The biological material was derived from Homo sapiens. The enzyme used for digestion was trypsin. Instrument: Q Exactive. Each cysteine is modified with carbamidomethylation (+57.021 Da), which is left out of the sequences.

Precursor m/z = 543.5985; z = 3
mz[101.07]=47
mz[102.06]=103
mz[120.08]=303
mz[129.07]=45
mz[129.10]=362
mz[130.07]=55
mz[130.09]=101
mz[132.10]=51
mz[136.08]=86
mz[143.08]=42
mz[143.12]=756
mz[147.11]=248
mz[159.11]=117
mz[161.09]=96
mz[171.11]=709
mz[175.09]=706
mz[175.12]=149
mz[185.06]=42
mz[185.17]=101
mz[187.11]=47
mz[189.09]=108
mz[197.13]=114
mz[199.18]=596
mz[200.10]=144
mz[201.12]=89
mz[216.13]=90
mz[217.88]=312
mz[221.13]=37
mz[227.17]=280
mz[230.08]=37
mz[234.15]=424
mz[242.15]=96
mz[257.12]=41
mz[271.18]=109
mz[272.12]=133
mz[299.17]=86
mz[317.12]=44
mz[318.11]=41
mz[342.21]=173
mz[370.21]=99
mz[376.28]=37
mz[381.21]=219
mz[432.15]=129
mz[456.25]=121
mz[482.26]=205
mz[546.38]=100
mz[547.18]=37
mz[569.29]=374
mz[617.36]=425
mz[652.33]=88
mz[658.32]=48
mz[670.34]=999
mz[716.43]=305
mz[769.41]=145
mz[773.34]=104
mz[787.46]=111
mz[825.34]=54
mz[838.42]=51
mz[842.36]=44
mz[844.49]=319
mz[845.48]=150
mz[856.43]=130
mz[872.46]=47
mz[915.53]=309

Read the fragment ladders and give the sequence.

The precursor ion at m/z 543.5985 carries charge 3+, so its neutral mass is 1627.774 Da.

From a start of water plus a proton (19.018), the y ions read from the C-terminal end:
y1 147.11: +128.09 = K
y2 234.15: +87.04 = S
y3 381.21: +147.06 = F
y4 482.26: +101.05 = T
y5 569.29: +87.03 = S
y6 670.34: +101.05 = T
y7 769.41: +99.07 = V
y8 856.43: +87.02 = S
Last y ion to whole peptide (MH+): 772.35 = a stretch that the mass alone does not identify

We read the b series from the N-terminus, starting from a proton (1.007):
b2 227.17: +226.16 = maybe L/I + L/I
b4 456.25: +229.08 = tentatively D + N, order unknown
b(n) 658.32: +202.07 = tentatively A + M, or D + S, order unknown
b(n) 773.34: +115.02 = D

Putting the steps together: <gap 226.16><gap 229.08><gap 202.07>DSVTSTFSK. This is not a full sequence.

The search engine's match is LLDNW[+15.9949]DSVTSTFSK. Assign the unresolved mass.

Gap 226.16 -> LL (226.168)
Gap 229.08 -> DN (229.070)
Gap 202.07 -> W[+15.9949] (202.074)
Peptide mass: 1627.773 Da (calculated).

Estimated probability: 0.90
Fragment assignments: 147.11 = y1, 234.15 = y2, 381.21 = y3, 482.26 = y4, 569.29 = y5, 670.34 = y6, 769.41 = y7, 856.43 = y8, 227.17 = b2, 456.25 = b4, 658.32 = b5, 773.34 = b6, 129.10 = y1-H2O, 130.09 = y1-NH3, 216.13 = y2-H2O, 652.33 = y6-H2O, 838.42 = y8-H2O, 842.36 = b7-H2O, 199.18 = a2, 159.11 = internal-SV-CO, 161.09 = internal-TS-CO, 187.11 = internal-SV, 189.09 = internal-TS, 201.12 = internal-VT, 230.08 = internal-DN, 317.12 = internal-NW[+15.9949], 318.11 = internal-W[+15.9949]D, 432.15 = internal-DNW[+15.9949], 547.18 = internal-DNW[+15.9949]D, 120.08 = F immonium